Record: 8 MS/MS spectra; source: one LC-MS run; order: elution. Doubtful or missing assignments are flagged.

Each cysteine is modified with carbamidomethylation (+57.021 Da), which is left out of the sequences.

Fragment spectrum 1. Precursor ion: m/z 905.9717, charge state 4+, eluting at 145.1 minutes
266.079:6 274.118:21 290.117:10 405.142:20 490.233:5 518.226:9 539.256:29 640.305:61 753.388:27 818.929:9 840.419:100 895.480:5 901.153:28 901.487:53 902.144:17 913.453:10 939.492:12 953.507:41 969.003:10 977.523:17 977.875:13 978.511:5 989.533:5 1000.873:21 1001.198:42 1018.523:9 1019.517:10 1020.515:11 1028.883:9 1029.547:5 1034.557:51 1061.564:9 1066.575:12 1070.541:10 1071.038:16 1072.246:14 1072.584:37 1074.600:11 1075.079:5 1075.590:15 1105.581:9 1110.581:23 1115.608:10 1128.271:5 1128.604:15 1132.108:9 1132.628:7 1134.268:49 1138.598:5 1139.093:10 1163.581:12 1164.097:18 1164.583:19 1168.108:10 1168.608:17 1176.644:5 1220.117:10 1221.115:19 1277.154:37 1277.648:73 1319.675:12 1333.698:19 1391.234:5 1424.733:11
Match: SMADLTAIDVPSRPYRFEIIYNLLSLTYNSR isolated at M+2
Match confidence: high, 90%
Lower-ranked matches: SMADLTAIDVPSRPYRFEIIYN(deam)LLSLTYNSR isolated at M+1 - very low, 5%
The 1 Da shift has two readings: isotope or deamidation.
Molecular formula: C163H256N42O49S; Order not fixed by the main ion series: S1-M2, A7-I8, V10-I20, Y28-R31
Explained peaks, assuming the first:
266.079 6 ?
274.118 21 ?
290.117 10 b3
405.142 20 b4
490.233 5 a5
518.226 9 b5
539.256 29 y4
640.305 61 y5
753.388 27 y6
818.929 9 ?
840.419 100 y7
895.480 5 ?
901.153 28 y22^3
901.487 53 y22^3 isotope
902.144 17 ?
913.453 10 ?
939.492 12 y23^3
953.507 41 y8
969.003 10 ?
977.523 17 ?
977.875 13 ?
978.511 5 ?
989.533 5 ?
1000.873 21 y25^3
1001.198 42 ?
1018.523 9 ?
1019.517 10 ?
1020.515 11 ?
1028.883 9 ?
1029.547 5 ?
1034.557 51 y26^3
1061.564 9 ?
1066.575 12 y9
1070.541 10 ?
1071.038 16 ?
1072.246 14 y27^3
1072.584 37 y27^3 isotope
1074.600 11 ?
1075.079 5 ?
1075.590 15 ?
1105.581 9 ?
1110.581 23 y28^3
1115.608 10 ?
1128.271 5 ?
1128.604 15 ?
1132.108 9 ?
1132.628 7 ?
1134.268 49 y29^3
1138.598 5 b20^2
1139.093 10 b20^2 isotope
1163.581 12 ?
1164.097 18 ?
1164.583 19 ?
1168.108 10 ?
1168.608 17 ?
1176.644 5 ?
1220.117 10 b21^2
1221.115 19 ?
1277.154 37 b22^2
1277.648 73 b22^2 isotope
1319.675 12 ?
1333.698 19 b23^2
1391.234 5 ?
1424.733 11 b25-18^2

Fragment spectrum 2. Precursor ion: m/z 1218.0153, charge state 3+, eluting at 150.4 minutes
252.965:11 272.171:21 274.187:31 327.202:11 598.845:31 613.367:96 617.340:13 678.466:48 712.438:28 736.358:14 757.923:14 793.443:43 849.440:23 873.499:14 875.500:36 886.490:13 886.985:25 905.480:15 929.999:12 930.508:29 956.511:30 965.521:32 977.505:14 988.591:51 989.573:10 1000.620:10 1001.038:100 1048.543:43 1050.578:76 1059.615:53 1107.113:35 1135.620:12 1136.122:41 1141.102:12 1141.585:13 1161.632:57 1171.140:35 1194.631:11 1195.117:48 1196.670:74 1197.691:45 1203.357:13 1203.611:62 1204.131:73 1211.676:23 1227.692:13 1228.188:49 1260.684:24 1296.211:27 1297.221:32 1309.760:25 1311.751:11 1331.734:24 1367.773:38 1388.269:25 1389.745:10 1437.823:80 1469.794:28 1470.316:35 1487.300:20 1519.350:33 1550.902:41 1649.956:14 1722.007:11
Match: RPLLVVPPGAHFTEAWSAAVLGALHALYVPIEVR isolated at M+2
Match confidence: very high, 98%
Molecular formula: C173H269N45O42; Order not fixed by the main ion series: R1-V6, G9-A10, H11-E14, P30-E32, V33-R34
Explained peaks:
252.965 11 ?
272.171 21 ?
274.187 31 y2
327.202 11 ?
598.845 31 y10^2
613.367 96 y5
617.340 13 ?
678.466 48 b6
712.438 28 y6
736.358 14 ?
757.923 14 b14^2
793.443 43 b15^2
849.440 23 ?
873.499 14 ?
875.500 36 y7
886.490 13 b16^2
886.985 25 b16^2 isotope
905.480 15 ?
929.999 12 b17^2
930.508 29 b17^2 isotope
956.511 30 b18-18^2
965.521 32 b18^2
977.505 14 ?
988.591 51 y8
989.573 10 ?
1000.620 10 b10
1001.038 100 b19^2
1048.543 43 ?
1050.578 76 b20^2
1059.615 53 y9
1107.113 35 b21^2
1135.620 12 b22^2
1136.122 41 b22^2 isotope
1141.102 12 ?
1141.585 13 ?
1161.632 57 ?
1171.140 35 b23^2
1194.631 11 ?
1195.117 48 ?
1196.670 74 y10
1197.691 45 ?
1203.357 13 ?
1203.611 62 ?
1204.131 73 ?
1211.676 23 p-17^3
1227.692 13 b24^2
1228.188 49 b24^2 isotope
1260.684 24 ?
1296.211 27 b25^2
1297.221 32 ?
1309.760 25 y11
1311.751 11 ?
1331.734 24 b26^2
1367.773 38 b13-18
1388.269 25 b27^2
1389.745 10 y26^2
1437.823 80 y13
1469.794 28 b28^2
1470.316 35 ?
1487.300 20 ?
1519.350 33 b29^2
1550.902 41 y14
1649.956 14 y15
1722.007 11 ?

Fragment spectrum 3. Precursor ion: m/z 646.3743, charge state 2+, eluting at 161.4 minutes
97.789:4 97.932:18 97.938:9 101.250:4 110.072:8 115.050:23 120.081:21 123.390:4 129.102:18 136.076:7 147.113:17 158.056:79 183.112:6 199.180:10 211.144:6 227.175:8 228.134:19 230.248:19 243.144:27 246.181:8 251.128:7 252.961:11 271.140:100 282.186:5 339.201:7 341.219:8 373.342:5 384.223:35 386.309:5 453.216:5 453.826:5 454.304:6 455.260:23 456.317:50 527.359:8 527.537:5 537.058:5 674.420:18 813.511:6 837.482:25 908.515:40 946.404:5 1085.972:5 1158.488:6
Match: (carb)-NLIAYFAPLVK
Match confidence: high, 90%
Molecular formula: C63H98N14O15; Error: +0.3 ppm; Order not fixed by the main ion series: P8-L9
Explained peaks:
97.789 4 ?
97.932 18 ?
97.938 9 ?
101.250 4 ?
110.072 8 ?
115.050 23 ?
120.081 21 imm. F
123.390 4 ?
129.102 18 y1-18
136.076 7 imm. Y
147.113 17 y1
158.056 79 b1
183.112 6 ?
199.180 10 int. LI-28
211.144 6 int. PL
227.175 8 int. LI
228.134 19 ?
230.248 19 ?
243.144 27 a2
246.181 8 y2
251.128 7 ?
252.961 11 ?
271.140 100 b2
282.186 5 ?
339.201 7 ?
341.219 8 ?
373.342 5 ?
384.223 35 b3
386.309 5 ?
453.216 5 int. AYFA
453.826 5 ?
454.304 6 ?
455.260 23 b4
456.317 50 y4
527.359 8 y5
527.537 5 ?
537.058 5 ?
674.420 18 y6
813.511 6 ?
837.482 25 y7
908.515 40 y8
946.404 5 ?
1085.972 5 ?
1158.488 6 ?

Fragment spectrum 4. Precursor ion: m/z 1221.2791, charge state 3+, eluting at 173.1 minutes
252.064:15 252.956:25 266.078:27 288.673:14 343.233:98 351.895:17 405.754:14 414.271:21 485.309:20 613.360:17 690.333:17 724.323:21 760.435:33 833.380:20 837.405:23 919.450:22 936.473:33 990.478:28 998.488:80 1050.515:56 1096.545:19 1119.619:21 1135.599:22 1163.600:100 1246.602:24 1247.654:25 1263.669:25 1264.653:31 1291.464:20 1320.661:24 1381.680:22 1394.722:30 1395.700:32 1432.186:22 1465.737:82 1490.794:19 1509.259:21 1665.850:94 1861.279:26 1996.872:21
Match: IPDNPSNVVNITMTASNNLSIAMQEFVFQAAVPK isolated at M+1
Match confidence: very low, 35%
Lower-ranked matches: IPDNPSNVVNITMTASN(deam)NLSIAMQEFVFQAAVPK - very low, 30%; IPDNPSNVVNITMTASNN(deam)LSIAMQEFVFQAAVPK - very low, 25%
The 1 Da shift has two readings: isotope or deamidation.
Explained peaks, assuming the first:
252.064 15 ?
252.956 25 ?
266.078 27 ?
288.673 14 ?
343.233 98 y3
351.895 17 ?
405.754 14 ?
414.271 21 y4
485.309 20 y5
613.360 17 y6
690.333 17 ?
724.323 21 ?
760.435 33 y7
833.380 20 ?
837.405 23 b8
919.450 22 b9-17
936.473 33 b9
990.478 28 ?
998.488 80 ?
1050.515 56 b10
1096.545 19 ?
1119.619 21 ?
1135.599 22 y10
1163.600 100 b11
1246.602 24 ?
1247.654 25 ?
1263.669 25 y11
1264.653 31 b12
1291.464 20 ?
1320.661 24 ?
1381.680 22 ?
1394.722 30 y12
1395.700 32 b13
1432.186 22 ?
1465.737 82 y13
1490.794 19 ?
1509.259 21 ?
1665.850 94 y15
1861.279 26 ?
1996.872 21 ?

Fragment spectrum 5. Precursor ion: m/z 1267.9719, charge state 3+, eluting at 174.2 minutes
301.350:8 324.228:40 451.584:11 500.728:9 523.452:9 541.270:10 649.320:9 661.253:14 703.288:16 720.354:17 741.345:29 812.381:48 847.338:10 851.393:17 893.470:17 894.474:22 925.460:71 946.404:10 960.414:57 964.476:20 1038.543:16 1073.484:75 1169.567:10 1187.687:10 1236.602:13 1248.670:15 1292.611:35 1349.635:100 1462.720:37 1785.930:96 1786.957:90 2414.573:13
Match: AVEDMDWLLP(ox)TDVQAEAIPLILGGGDVLMAAETGSGK isolated at M+3
Match confidence: high, 90%
Molecular formula: C166H268N40O57S2; Order not fixed by the main ion series: A1-D6, P10-I18, P19-I21, G24-V27, A31-K37
Explained peaks:
301.350 8 ?
324.228 40 int. IPL
451.584 11 ?
500.728 9 ?
523.452 9 ?
541.270 10 ?
649.320 9 y7
661.253 14 b6
703.288 16 ?
720.354 17 y8
741.345 29 ?
812.381 48 ?
847.338 10 b7
851.393 17 y9
893.470 17 y19^2
894.474 22 ?
925.460 71 ?
946.404 10 ?
960.414 57 b8
964.476 20 y10
1038.543 16 ?
1073.484 75 b9
1169.567 10 ?
1187.687 10 ?
1236.602 13 ?
1248.670 15 ?
1292.611 35 y14
1349.635 100 y15
1462.720 37 y16
1785.930 96 y19
1786.957 90 ?
2414.573 13 ?

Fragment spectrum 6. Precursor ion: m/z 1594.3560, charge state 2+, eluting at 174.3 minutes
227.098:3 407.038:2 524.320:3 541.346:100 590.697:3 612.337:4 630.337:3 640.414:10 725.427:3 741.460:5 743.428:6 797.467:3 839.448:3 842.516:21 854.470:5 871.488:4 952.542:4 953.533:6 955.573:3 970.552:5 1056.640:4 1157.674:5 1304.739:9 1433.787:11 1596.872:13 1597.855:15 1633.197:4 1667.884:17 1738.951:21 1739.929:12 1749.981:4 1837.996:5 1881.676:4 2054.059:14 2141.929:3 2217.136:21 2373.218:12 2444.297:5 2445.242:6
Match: STLLTNLAGVYSEVAAYEFTTLTTVPGVIR isolated at M+1
Match confidence: very high, 99%
Molecular formula: C145H232N34O46; Order not fixed by the main ion series: S1-N6, S12-E13, T21-L22, P26-R30
Explained peaks:
227.098 3 ?
407.038 2 ?
524.320 3 y5-17
541.346 100 y5
590.697 3 ?
612.337 4 b6-18
630.337 3 b6
640.414 10 y6
725.427 3 b7-18
741.460 5 y7
743.428 6 b7
797.467 3 ?
839.448 3 ?
842.516 21 y8
854.470 5 b9-17
871.488 4 b9
952.542 4 b10-18
953.533 6 b10-17
955.573 3 ?
970.552 5 b10
1056.640 4 y10
1157.674 5 y11
1304.739 9 y12
1433.787 11 y13
1596.872 13 y14
1597.855 15 ?
1633.197 4 ?
1667.884 17 y15
1738.951 21 y16
1739.929 12 ?
1749.981 4 ?
1837.996 5 y17
1881.676 4 ?
2054.059 14 y19
2141.929 3 ?
2217.136 21 y20
2373.218 12 y22
2444.297 5 y23
2445.242 6 ?

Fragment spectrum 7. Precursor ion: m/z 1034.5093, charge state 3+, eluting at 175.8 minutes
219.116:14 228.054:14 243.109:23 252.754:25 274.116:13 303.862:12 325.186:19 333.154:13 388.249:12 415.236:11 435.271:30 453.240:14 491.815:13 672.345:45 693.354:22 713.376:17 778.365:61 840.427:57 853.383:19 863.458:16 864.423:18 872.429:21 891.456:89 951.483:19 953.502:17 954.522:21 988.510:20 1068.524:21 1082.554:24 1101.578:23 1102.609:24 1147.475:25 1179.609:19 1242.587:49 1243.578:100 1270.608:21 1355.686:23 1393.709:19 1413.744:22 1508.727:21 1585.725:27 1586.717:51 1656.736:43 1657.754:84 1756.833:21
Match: IPVEHSDLPINQVADDICELFEEFLR isolated at M+3
Match confidence: very high, 98%
Molecular formula: C138H212N34O45S; Order not fixed by the main ion series: I1-D7, N11-Q12, F24-R26
Explained peaks:
219.116 14 ?
228.054 14 ?
243.109 23 int. NQ
252.754 25 ?
274.116 13 ?
303.862 12 ?
325.186 19 int. PIN
333.154 13 ?
388.249 12 ?
415.236 11 ?
435.271 30 y3
453.240 14 ?
491.815 13 ?
672.345 45 b12^2
693.354 22 y5
713.376 17 b13-17^2
778.365 61 b7
840.427 57 y6
853.383 19 ?
863.458 16 a8
864.423 18 ?
872.429 21 b16^2
891.456 89 b8
951.483 19 ?
953.502 17 y7
954.522 21 ?
988.510 20 b9
1068.524 21 ?
1082.554 24 y8
1101.578 23 b10
1102.609 24 ?
1147.475 25 ?
1179.609 19 ?
1242.587 49 y9
1243.578 100 ?
1270.608 21 ?
1355.686 23 y10
1393.709 19 ?
1413.744 22 ?
1508.727 21 ?
1585.725 27 y12
1586.717 51 y12 isotope
1656.736 43 y13
1657.754 84 ?
1756.833 21 ?

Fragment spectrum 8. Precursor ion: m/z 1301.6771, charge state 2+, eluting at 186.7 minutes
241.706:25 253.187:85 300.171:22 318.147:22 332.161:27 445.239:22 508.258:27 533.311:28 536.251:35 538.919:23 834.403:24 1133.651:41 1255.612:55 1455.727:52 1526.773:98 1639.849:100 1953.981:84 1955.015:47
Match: YSVWIGGSILASLSTFQQMWISK
Match confidence: high, 85%
Molecular formula: C122H184N28O33S; Error: +3.7 ppm; Order not fixed by the main ion series: Y1-W4, I5-I9, S12-L13, S14-M19, W20-K23
Explained peaks:
241.706 25 ?
253.187 85 ?
300.171 22 int. WI
318.147 22 ?
332.161 27 b3-18
445.239 22 ?
508.258 27 a4
533.311 28 y4
536.251 35 b4
538.919 23 ?
834.403 24 ?
1133.651 41 ?
1255.612 55 y10
1455.727 52 y12
1526.773 98 y13
1639.849 100 y14
1953.981 84 ?
1955.015 47 ?

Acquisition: The sample originates from Nematostella vectensis. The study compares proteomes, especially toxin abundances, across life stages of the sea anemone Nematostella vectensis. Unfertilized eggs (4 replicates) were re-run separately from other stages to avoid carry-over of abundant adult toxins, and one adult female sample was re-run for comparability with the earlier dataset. For digestion, trypsin was used. Fragmentation: HCD; instrument: Q Exactive.